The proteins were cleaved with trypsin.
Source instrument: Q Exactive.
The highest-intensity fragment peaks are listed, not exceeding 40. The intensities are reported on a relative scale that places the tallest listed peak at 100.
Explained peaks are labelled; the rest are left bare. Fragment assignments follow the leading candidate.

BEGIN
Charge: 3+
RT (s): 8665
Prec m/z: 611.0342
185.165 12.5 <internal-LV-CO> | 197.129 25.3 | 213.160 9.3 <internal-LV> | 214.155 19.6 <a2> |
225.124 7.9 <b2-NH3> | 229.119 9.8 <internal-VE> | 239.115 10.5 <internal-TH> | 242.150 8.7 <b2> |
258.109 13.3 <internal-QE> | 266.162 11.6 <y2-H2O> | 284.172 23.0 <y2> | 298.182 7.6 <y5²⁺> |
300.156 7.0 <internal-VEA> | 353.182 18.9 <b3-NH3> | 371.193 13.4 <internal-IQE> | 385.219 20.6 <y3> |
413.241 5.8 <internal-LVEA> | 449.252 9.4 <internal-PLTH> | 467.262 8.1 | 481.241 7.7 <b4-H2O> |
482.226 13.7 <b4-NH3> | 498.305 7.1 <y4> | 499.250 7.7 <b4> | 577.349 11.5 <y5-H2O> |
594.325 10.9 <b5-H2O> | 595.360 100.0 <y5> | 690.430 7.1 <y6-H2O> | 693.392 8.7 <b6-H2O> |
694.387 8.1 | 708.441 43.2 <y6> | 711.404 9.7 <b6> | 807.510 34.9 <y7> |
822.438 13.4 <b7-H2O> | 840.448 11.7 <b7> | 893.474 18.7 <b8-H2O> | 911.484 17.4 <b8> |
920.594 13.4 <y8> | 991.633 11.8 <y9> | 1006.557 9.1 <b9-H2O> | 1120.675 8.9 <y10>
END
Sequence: QIQELVEALVLPLTHK
P(correct): 99%
Modifications: none; Theoretical neutral mass: 1830.0615 Da; Error: +10.5 ppm; Measured neutral mass: 1830.081 Da; Residues the ladder does not order: Q1-I2, Q3-E4, L5-V6, H15-K16